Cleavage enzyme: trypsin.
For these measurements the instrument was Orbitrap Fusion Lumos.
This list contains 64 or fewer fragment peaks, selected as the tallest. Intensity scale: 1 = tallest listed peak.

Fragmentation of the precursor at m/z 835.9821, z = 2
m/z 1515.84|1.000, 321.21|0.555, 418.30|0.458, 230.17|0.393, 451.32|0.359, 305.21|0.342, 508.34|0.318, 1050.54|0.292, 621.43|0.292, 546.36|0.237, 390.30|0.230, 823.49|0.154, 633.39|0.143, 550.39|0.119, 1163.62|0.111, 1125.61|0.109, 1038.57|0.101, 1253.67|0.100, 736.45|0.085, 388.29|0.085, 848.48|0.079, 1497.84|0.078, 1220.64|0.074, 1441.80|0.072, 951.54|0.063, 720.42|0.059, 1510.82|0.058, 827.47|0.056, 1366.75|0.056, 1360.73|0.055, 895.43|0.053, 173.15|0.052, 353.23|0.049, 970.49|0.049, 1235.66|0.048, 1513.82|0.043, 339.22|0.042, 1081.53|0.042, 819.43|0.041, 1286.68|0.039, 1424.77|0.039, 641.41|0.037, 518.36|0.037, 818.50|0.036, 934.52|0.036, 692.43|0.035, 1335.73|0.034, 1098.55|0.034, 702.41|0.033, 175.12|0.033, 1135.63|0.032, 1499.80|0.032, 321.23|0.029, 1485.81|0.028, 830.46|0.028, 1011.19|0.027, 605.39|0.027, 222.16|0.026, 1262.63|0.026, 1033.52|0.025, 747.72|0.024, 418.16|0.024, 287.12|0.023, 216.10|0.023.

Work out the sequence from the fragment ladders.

Precursor: m/z 835.9821; charge: 2+; neutral mass: 1669.950 Da.

For the y series, read from the C-terminus and start from water plus a proton (19.018):
y1 451.32: +432.30 = K(+304.21)
y2 508.34: +57.02 = G
y3 621.43: +113.09 = L/I
y4 736.45: +115.02 = D
y5 823.49: +87.04 = S
y6 951.54: +128.05 = Q
y7 1038.57: +87.03 = S
y8 1125.61: +87.04 = S
y9 1253.67: +128.06 = Q
Remainder from the last y ion to MH+: 417.29 = L/I with the terminal +304.21

The b series goes from the N-terminus, and its starting value is a proton (1.007):
b1 418.30: +417.29 = L/I with the terminal +304.21
b2 546.36: +128.06 = Q
b3 633.39: +87.03 = S
b4 720.42: +87.03 = S
b5 848.48: +128.06 = Q
b7 1050.54: +202.06 = possibly A + M, or C + V, or D + S
b8 1163.62: +113.08 = L/I
b9 1220.64: +57.02 = G
Last b ion to MH+ minus water: 432.31 = K(+304.21)

So the match is [+304.2071]-IQSSQSDLGK[+304.2071], and its mass works out to 1669.950 Da. Caveat: nothing in these steps tells L from I.

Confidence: very high
Fragment matches: 216.10 (QS internal) | 305.21 (whole tag) | 390.30 (a_1+) | 418.16 (SQSD internal) | 418.30 (b_1+) | 451.32 (y_1+) | 508.34 (y_2+) | 518.36 (a_2+) | 546.36 (b_2+) | 605.39 (a_3+) | 621.43 (y_3+) | 633.39 (b_3+) | 692.43 (a_4+) | 702.41 (b_4-H2O+) | 720.42 (b_4+) | 736.45 (y_4+) | 823.49 (y_5+) | 827.47 (precursor-NH3++) | 830.46 (b_5-H2O+) | 848.48 (b_5+) | 934.52 (y_6-NH3+) | 951.54 (y_6+) | 1033.52 (b_7-NH3+) | 1038.57 (y_7+) | 1050.54 (b_7+) | 1125.61 (y_8+) | 1135.63 (a_8+) | 1163.62 (b_8+) | 1220.64 (b_9+) | 1235.66 (y_9-H2O+) | 1253.67 (y_9+)